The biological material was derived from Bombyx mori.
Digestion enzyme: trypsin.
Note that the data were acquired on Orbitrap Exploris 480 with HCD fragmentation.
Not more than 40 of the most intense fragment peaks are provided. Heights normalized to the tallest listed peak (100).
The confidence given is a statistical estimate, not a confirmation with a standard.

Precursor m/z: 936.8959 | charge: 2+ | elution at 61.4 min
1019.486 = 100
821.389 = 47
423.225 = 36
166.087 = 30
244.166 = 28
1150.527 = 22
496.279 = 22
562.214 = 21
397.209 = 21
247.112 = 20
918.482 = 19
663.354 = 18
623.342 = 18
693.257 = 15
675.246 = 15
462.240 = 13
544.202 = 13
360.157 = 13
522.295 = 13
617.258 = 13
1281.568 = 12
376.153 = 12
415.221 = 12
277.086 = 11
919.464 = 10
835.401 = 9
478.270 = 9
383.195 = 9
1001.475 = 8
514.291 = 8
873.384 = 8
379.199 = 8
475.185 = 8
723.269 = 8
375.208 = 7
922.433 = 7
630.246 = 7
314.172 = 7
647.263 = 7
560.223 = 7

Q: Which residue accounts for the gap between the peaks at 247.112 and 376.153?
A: Here the gap is 129.041, a match for glutamate (E) with its residue mass of 129.043.

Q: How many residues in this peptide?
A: 17 residues long.

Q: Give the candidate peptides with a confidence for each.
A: VM[+15.9949]ESEMMPSGDGQTMVK, 99%

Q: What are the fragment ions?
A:
mz,ion
247.112,b2
376.153,b3
478.270,y4
663.354,y6
723.269,b6
835.401,y8
922.433,y9
1001.475,y10-H2O
1019.486,y10
1150.527,y11
1281.568,y12

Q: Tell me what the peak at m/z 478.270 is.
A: You are looking at y4 at m/z 478.270, which corresponds to the last 4 residues (TMVK), charge 1+.